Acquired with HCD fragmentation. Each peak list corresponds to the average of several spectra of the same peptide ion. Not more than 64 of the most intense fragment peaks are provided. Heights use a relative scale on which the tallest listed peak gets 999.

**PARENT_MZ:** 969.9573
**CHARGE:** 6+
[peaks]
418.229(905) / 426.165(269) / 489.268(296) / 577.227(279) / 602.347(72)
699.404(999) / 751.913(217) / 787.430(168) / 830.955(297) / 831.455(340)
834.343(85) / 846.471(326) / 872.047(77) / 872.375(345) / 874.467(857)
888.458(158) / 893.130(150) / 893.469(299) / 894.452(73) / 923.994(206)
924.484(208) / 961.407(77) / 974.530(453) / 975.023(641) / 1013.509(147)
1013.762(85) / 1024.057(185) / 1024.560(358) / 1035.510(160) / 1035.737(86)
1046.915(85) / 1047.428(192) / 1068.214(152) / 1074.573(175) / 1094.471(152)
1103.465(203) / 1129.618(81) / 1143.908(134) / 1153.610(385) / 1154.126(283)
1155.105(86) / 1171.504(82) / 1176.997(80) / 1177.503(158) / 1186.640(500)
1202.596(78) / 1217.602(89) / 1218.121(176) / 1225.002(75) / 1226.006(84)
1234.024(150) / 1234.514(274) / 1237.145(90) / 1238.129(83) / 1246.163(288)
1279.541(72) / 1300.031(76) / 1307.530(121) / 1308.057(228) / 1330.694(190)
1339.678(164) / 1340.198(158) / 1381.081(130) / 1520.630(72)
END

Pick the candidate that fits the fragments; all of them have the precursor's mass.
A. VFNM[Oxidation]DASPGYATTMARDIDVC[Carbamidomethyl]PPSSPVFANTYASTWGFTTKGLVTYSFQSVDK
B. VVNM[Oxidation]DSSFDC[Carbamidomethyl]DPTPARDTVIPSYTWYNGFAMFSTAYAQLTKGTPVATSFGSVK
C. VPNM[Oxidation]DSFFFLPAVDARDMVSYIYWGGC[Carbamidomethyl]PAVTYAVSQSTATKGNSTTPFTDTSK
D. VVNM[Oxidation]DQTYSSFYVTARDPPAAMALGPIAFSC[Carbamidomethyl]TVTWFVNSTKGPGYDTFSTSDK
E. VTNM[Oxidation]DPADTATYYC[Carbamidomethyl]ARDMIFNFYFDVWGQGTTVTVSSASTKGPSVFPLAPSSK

Candidate E. Totals of matched b and y ions: 1 for A, 1 for B, 2 for C, 1 for D and 26 for E.

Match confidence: very likely, 95%
Assignments:
699.404	y(7)
418.229	y(4)
874.467	y(18)^2
975.023	y(20)^2+i
1186.640	y(12)
974.530	y(20)^2
1153.610	y(24)^2
1024.560	y(21)^2+i
831.455	y(17)^2+i
846.471	y(8)
893.469	y(27)^3+i
830.955	y(17)^2
489.268	y(5)
1246.163	y(26)^2
1154.126	y(24)^2+i
577.227	b(5)
1234.514	b(21)^2+i
426.165	int. YFD
751.913	y(15)^2
924.484	y(19)^2+i
923.994	y(19)^2
1103.465	b(19)^2
1047.428	b(18)^2+i
1330.694	y(27)-NH3^2
1024.057	y(21)^2
1074.573	y(22)^2
787.430	y(16)^2
1177.503	b(20)^2+i
1094.471	b(19)-H2O^2
1234.024	b(21)^2
893.130	y(27)^3
1013.509	y(30)^3
1307.530	b(22)^2
1237.145	y(26)-H2O^2
1046.915	b(18)^2
1129.618	y(11)
1176.997	b(20)^2
961.407	b(9)
1225.002	b(21)-H2O^2
602.347	y(6)